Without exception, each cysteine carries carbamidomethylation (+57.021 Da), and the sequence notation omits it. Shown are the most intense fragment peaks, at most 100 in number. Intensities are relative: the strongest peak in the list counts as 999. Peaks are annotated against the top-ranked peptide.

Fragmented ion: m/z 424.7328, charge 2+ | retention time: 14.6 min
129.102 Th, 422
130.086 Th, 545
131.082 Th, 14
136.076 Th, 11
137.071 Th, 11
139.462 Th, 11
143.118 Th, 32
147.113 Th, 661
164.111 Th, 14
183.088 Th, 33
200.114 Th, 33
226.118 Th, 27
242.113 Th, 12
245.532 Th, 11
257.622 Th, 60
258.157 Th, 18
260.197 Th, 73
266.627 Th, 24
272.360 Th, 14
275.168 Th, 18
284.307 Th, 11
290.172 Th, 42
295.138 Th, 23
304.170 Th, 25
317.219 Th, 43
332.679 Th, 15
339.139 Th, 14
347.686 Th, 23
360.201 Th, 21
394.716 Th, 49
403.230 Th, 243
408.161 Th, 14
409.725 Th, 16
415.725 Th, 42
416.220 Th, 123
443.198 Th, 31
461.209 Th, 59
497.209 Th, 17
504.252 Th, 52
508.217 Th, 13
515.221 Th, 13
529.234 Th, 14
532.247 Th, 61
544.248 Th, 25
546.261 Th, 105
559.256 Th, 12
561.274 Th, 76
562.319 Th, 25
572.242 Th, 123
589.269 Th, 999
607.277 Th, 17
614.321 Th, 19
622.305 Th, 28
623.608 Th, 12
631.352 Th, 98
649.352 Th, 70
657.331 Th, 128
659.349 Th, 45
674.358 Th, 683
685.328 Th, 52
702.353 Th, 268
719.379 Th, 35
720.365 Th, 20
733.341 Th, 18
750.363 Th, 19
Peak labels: 129.102 y1-H2O | 130.086 y1-NH3 | 147.113 y1 | 200.114 b1 | 257.622 b5-H2O++ | 260.197 y2 | 266.627 b5++ | 295.138 b6++ | 317.219 y3 | 415.725 parent-H2O++ | 416.220 parent-NH3++ | 443.198 b4-H2O | 461.209 b4 | 504.252 a5 | 515.221 b5-NH3 | 532.247 b5 | 561.274 a6 | 562.319 y6 | 572.242 b6-NH3 | 589.269 b6 | 649.352 y7 | 674.358 a7 | 685.328 b7-NH3 | 702.353 b7
Top hit: [Carbamyl]-RSSSAGIK, probable, 90%
Precursor mass error: -0.2 ppm
Intensity explained: 77%
Bonds covered: 6 of 7
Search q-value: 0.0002
Protein's organism: Trichoplusia ni
Order not shown by the fragments: none

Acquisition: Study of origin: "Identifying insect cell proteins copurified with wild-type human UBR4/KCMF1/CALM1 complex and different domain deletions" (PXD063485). The sample derives from Trichoplusia ni. Experimental condition: strain: High Five cells; material: purified recombinant human UBR4/KCMF1/CALM1 complex with copurified insect proteins; extract: HisTrap affinity and size-exclusion purification. Protease: trypsin. Fragment spectra were generated by HCD and measured on Orbitrap Exploris 480.